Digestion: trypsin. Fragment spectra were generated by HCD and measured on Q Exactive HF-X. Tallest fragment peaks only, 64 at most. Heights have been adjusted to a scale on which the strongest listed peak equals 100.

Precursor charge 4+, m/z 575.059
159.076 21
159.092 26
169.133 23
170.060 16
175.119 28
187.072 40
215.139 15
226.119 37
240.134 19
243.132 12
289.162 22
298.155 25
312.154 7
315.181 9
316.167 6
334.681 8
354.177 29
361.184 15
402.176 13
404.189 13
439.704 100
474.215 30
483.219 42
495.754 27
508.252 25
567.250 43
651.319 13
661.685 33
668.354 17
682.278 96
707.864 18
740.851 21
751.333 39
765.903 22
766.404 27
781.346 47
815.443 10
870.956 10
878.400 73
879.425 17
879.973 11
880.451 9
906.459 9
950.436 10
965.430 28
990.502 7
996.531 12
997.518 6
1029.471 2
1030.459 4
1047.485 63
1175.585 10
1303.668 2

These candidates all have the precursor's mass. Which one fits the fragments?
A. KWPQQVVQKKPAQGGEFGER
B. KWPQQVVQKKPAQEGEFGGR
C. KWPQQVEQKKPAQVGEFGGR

Candidate A.

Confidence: 99%
Interpreted peaks: 175.119 y(1), 361.184 y(3), 508.252 y(4), 751.333 y(7), 950.436 y(9), 1047.485 y(10), 1175.585 y(11), 1303.668 y(12), 765.903 y(14)++, 815.443 y(15)++, 661.685 y(18)+++, 315.181 b(2), 668.354 b(5), 334.681 b(5)++, 997.518 b(18)++, 1029.471 y(10)-H2O, 1030.459 y(10)-NH3, 707.864 y(13)-NH3++, 870.956 y(16)-NH3++, 298.155 b(2)-NH3, 651.319 b(5)-NH3, 354.177 internal PQQ, 159.092 immonium W, 766.404 y(14)++ 13C